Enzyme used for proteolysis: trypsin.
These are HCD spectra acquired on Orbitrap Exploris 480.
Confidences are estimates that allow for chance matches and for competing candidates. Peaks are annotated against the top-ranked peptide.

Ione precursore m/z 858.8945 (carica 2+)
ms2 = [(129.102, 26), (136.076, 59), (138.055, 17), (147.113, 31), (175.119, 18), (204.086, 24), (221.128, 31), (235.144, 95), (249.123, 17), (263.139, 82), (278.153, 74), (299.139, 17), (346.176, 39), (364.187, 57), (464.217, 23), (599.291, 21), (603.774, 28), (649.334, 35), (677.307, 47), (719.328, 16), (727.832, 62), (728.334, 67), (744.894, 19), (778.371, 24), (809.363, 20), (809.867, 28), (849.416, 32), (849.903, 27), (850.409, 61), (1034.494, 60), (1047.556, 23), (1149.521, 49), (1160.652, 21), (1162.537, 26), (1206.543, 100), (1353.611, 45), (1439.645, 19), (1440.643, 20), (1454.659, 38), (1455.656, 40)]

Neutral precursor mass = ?
Computed: 1715.774 Da. Method: (m/z − 1.00728) × 2.

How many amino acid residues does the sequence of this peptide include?
16 residues long.

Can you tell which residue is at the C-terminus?
That is lysine (K).

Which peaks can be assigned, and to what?
147.113 y1 +K, 278.153 y2 +M, 464.217 y4 +AD, 649.334 y6 +GK, 778.371 y7 +E, 849.416 y8 +A, 1034.494 y10 +GQ, 1149.521 y11 +N(+0.98), 1206.543 y12 +G, 603.774 y12^2+, 1353.611 y13 +F, 677.307 y13^2+, 1454.659 y14 +T, 727.832 y14^2+, 809.363 y15^2+ +Y, 263.139 b2 +VY, 364.187 b3 +T, 1439.645 b14, 129.102 y1-H2O, 346.176 b3-H2O, 235.144 a2, 221.128 internal-TF-CO, 249.123 internal-TF, 136.076 imm. Y, 728.334 y14^2+ M+1, 809.867 y15^2+ M+1, 1440.643 b14 M+1, 1455.656 y14 M+1

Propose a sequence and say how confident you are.
VYTFGN(+0.98)GQAEGKADMK
Match probability: 99%